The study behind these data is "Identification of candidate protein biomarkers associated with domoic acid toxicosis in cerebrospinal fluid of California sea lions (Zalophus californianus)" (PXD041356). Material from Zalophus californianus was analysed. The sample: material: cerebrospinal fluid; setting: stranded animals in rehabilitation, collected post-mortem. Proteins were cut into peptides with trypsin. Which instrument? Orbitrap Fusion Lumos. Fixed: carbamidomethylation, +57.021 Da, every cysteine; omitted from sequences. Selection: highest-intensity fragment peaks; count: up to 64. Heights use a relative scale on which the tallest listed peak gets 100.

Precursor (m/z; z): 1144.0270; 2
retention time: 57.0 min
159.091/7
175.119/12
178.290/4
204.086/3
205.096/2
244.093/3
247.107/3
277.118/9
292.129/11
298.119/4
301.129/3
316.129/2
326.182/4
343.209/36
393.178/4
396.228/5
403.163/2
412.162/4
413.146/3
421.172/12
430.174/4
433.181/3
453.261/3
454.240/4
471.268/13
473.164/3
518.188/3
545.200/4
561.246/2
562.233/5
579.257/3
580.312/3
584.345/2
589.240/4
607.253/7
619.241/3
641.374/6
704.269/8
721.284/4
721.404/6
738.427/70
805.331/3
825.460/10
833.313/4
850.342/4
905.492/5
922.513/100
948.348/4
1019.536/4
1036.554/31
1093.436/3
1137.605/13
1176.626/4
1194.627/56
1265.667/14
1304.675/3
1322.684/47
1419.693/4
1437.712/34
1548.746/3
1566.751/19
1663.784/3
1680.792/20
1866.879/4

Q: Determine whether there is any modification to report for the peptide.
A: Nope.

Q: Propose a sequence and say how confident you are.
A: SGFEWNEDGAGTNPSPGLQPAR (prob. 0.99)

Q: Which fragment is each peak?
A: 175.119 y1, 343.209 y3, 471.268 y4, 641.374 y6, 738.427 y7, 825.460 y8, 922.513 y9, 1036.554 y10, 1137.605 y11, 1194.627 y12, 1265.667 y13, 1322.684 y14, 1437.712 y15, 1566.751 y16, 1680.792 y17, 1866.879 y18, 292.129 b3, 421.172 b4, 607.253 b5, 850.342 b7, 326.182 y3-17, 453.261 y4-18, 454.240 y4-17, 721.404 y7-17, 905.492 y9-17, 1019.536 y10-17, 1176.626 y12-18, 1304.675 y14-18, 1419.693 y15-18, 1548.746 y16-18, 1663.784 y17-17, 403.163 b4-18, 589.240 b5-18, 704.269 b6-17, 833.313 b7-17, 948.348 b8-17, 393.178 a4, 579.257 a5, 205.096 internal GF, 244.093 internal NE, 277.118 internal FE, 298.119 internal EW-18, 301.129 internal WN, 316.129 internal EW, 396.228 internal PGLQ, 412.162 internal EWN-18, 430.174 internal EWN, 545.200 internal WNED, 580.312 internal PSPGLQ, 159.091 W immonium

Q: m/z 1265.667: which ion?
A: The peak at m/z 1265.667 comes from y13, that is, the last 13 residues (AGTNPSPGLQPAR), charge 1+.

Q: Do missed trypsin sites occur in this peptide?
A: None were missed.

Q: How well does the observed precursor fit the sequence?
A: Calculated m/z 1144.0223 implies an error of +4.1 ppm.

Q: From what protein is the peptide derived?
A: Pigment epithelium-derived factor (SERPINF1, A0A6J2FNH8), residues 360 to 381.